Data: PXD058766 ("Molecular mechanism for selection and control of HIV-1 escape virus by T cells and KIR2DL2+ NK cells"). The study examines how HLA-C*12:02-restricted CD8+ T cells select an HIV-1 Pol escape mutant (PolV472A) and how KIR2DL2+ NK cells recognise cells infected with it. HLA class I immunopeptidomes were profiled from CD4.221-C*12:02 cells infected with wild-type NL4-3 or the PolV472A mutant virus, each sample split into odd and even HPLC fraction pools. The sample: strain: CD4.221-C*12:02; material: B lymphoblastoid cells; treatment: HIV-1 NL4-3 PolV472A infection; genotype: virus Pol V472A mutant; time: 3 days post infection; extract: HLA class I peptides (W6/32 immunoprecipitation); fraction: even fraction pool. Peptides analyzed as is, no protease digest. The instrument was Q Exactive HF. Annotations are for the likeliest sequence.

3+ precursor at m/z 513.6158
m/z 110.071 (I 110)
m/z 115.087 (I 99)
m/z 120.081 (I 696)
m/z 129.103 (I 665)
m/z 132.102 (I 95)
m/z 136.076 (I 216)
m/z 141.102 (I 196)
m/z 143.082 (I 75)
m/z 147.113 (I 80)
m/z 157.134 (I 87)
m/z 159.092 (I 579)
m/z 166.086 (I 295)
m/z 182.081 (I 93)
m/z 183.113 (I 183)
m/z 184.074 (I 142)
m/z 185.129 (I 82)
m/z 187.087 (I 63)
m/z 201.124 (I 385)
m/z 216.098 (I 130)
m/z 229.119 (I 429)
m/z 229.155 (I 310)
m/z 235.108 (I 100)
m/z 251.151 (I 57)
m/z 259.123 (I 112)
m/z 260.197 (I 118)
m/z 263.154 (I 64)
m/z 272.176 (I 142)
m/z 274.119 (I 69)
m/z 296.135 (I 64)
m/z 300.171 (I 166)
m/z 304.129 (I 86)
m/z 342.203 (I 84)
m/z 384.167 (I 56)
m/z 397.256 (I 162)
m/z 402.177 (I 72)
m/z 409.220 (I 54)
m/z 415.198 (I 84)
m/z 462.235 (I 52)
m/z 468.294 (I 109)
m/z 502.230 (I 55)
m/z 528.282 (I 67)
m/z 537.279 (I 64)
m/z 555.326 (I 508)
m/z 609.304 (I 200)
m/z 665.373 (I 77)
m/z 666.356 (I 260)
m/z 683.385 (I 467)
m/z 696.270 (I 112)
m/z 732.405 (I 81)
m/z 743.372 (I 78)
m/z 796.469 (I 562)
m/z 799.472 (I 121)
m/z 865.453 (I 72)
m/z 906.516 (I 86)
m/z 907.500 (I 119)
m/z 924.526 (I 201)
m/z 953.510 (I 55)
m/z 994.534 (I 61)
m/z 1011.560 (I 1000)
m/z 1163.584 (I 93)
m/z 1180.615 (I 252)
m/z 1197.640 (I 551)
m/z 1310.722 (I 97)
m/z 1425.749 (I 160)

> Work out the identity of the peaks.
[(147.11, "y1 +K"), (260.20, "y2 +L"), (397.26, "y3 +H"), (468.29, "y4 +A"), (555.33, "y5 +S"), (683.39, "y6 +Q"), (796.47, "y7 +L"), (924.53, "y8 +Q"), (1011.56, "y9 +S"), (1197.64, "y10 +W"), (1310.72, "y11 +I"), (1425.75, "y12 +D"), (229.12, "b2 +ID"), (342.20, "b3 +I"), (528.28, "b4 +W"), (743.37, "b6 +SQ"), (129.10, "y1-18"), (665.37, "y6-18"), (666.36, "y6-17"), (906.52, "y8-18"), (907.50, "y8-17"), (994.53, "y9-17"), (1180.62, "y10-17"), (201.12, "a2"), (216.10, "int SQ"), (251.15, "int HL"), (272.18, "int IW-28"), (274.12, "int WS"), (296.14, "int SAH"), (300.17, "int IW"), (384.17, "int WSQ-18"), (402.18, "int WSQ"), (409.22, "int SAHL"), (415.20, "int DIW"), (502.23, "int DIWS"), (110.07, "immonium H"), (159.09, "immonium W")]

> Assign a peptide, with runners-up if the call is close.
* IDIWSQLQSAHLK (confident, 99%)